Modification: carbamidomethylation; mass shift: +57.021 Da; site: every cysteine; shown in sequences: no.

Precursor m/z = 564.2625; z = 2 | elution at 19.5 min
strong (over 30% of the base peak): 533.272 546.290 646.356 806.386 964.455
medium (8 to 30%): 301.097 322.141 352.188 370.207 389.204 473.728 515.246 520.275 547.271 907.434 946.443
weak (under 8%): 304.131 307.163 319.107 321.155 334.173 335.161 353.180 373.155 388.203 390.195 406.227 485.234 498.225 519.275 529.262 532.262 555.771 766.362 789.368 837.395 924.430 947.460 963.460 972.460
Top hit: YGTCIYQGR(+10)
Confidence: near certain, 99%
Modifications: a heavy SILAC label on R9
Chemical formula: C42[13C]6H72N10[15N]4O15S
Theoretical neutral mass: 1126.5105 Da
Precursor error: -0.0 ppm
Cleavages seen: 6 of 8
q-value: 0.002
Residues whose order the peaks leave open: Q7-R9
Ions assigned: y4 at 533.27, y5 at 646.36, y6 at 806.39, y8 at 964.46, y7 at 907.43, y3 at 370.21, y8-18 at 946.44, internal-GTC-18 at 301.10, y8-18(2+) at 473.73, b3 at 322.14, y6-17 at 789.37, b3-18 at 304.13, internal-GTC at 319.11, y3-17 at 353.18

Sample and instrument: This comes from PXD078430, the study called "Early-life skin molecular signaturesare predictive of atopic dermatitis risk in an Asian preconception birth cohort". organism=Homo sapiens. Digestion protease: trypsin. Instrument and fragmentation method: Orbitrap Eclipse, HCD.